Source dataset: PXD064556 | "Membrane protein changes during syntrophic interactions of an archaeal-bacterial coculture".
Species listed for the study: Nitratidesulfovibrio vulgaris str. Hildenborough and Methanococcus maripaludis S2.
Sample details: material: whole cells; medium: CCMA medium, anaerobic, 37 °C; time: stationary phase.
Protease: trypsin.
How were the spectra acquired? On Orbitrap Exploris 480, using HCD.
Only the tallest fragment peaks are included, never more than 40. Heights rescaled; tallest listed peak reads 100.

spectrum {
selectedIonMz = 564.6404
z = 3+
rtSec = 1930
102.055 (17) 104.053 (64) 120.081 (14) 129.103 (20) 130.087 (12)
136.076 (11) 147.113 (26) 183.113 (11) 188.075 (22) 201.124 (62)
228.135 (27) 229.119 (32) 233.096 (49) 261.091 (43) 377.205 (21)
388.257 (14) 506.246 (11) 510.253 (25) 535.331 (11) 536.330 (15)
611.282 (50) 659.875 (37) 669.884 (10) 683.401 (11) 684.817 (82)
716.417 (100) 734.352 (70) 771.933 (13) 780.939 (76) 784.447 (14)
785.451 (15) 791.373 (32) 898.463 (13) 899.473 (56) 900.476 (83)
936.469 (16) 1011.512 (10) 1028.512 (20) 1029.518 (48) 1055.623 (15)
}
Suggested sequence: MEIIRLPGYLETEK
Estimated confidence: almost certain, 99%
Close rivals: -
Explained intensity: 40% | Cleavages seen: 7 of 13 | Protein: Lon protease (lon, Q72CE6) | Residues: 498-511 | Species: Nitratidesulfovibrio vulgaris | Measured neutral mass: 1690.899 Da | Residues the ladder does not order: I4-L6, P7-L10, T12-E13
Marked peaks: Imm-E at 102.06; Imm-M at 104.05; y1-18 at 129.10; y1-17 at 130.09; Imm-Y at 136.08; y1 at 147.11; a2 at 233.10; b2 at 261.09; y3 at 377.21; y4 at 506.25; y11^2+ at 659.88; y12^2+ at 716.42; y13-18^2+ at 771.93; y13^2+ at 780.94; y8 at 936.47